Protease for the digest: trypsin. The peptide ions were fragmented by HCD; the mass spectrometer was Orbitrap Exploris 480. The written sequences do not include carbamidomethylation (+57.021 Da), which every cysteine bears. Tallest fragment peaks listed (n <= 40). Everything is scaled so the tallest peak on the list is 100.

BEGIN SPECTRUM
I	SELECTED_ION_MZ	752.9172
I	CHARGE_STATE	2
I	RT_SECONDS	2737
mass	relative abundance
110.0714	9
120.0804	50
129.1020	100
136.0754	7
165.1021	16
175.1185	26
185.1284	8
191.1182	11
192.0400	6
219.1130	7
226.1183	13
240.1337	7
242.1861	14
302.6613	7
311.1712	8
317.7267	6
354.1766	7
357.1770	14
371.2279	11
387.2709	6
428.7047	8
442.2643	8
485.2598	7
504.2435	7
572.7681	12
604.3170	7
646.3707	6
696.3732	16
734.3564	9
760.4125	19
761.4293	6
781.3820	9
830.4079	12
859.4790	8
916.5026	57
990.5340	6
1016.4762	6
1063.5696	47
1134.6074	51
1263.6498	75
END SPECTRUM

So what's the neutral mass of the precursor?
Neutral mass: 1503.820 Da; formula: (m/z − 1.00728) × 2.

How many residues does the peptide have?
Length: 13 residues.

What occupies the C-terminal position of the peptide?
Arginine (R).

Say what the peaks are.
175.1185 y1+
387.2709 y3+
646.3707 y5+
760.4125 y6+
916.5026 y8+
1063.5696 y9+
1134.6074 y10+
1263.6498 y11+
696.3732 y12++
242.1861 b2+
371.2279 b3+
442.2643 b4+
191.1182 int. AF-CO
219.1130 int. AF
120.0804 imm F

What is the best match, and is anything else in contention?
LKEAFGVNMQIVR
Conf.: 0.99

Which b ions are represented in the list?
b2, b3 and b4.